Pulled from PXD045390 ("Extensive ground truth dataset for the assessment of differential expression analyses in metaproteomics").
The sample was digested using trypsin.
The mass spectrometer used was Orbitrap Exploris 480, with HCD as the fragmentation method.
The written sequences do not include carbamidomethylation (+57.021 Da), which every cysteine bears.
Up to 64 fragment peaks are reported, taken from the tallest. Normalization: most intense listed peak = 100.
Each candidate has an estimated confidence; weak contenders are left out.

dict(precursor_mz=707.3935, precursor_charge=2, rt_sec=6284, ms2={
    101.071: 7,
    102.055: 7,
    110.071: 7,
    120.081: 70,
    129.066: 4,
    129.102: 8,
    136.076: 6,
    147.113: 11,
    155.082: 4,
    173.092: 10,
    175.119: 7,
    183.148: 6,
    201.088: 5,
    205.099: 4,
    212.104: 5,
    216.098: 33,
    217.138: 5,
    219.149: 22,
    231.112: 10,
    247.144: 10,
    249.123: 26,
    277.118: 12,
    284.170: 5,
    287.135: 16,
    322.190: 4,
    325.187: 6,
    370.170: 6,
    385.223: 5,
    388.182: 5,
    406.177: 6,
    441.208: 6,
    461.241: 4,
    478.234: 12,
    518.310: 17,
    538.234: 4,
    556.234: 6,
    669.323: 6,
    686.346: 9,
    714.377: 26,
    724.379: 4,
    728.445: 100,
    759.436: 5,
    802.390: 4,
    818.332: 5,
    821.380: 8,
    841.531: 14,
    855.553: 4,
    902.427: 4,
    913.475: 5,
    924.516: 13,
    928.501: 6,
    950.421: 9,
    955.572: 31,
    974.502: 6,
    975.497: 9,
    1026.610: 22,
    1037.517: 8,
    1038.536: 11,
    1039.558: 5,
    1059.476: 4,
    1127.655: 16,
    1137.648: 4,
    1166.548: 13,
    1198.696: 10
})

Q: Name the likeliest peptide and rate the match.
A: TNATANLPLPVFR (very strong, 99%)

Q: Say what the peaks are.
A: {"Imm-F": 120.081, "int AT-H2O": 155.082, "int AT": 173.092, "y1": 175.119, "b2": 216.098, "int VF-CO": 219.149, "int VF": 247.144, "b3": 287.135, "y2": 322.190, "int NLP": 325.187, "b4-H2O": 370.170, "b4": 388.182, "b5-H2O": 441.208, "y4": 518.310, "b6-NH3": 556.234, "b7-NH3": 669.323, "b7": 686.346, "y6": 728.445, "y7": 841.531, "y8": 955.572, "y9": 1026.610, "y10": 1127.655, "y11": 1198.696}